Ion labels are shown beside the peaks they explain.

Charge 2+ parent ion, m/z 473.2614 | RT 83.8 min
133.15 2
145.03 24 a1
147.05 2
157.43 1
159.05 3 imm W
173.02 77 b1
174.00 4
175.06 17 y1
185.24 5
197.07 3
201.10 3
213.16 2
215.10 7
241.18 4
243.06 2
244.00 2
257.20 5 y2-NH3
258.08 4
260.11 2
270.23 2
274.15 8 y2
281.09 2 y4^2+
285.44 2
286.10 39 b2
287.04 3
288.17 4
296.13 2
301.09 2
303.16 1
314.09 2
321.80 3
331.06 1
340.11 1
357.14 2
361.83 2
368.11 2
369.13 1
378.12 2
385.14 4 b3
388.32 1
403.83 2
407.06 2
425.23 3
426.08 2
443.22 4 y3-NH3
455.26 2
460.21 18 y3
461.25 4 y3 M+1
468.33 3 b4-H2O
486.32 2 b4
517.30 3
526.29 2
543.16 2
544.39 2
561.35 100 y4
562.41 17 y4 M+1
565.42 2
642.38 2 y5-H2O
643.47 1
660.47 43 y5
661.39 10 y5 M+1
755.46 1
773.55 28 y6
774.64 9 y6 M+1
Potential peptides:
* [+43.0058]-ELVTWVR [0.90]
Monoisotopic mass: 944.5080 Da
Backbone bonds with an ion: 6 of 6
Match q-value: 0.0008
Organism: Methylorubrum extorquens
Precursor neutral mass: 944.508 Da
Residues the ladder does not order: none

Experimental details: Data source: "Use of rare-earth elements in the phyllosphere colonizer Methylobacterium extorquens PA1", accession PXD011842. Biological source: Methylorubrum extorquens PA1. Conditions of this sample: strain: PA1; material: bacterial cells; setting: in planta (Arabidopsis thaliana phyllosphere). Proteins were proteolysed with trypsin. Acquisition details: instrument Orbitrap Fusion, fragmentation HCD. Fragment m/z values are accurate only to about 0.5.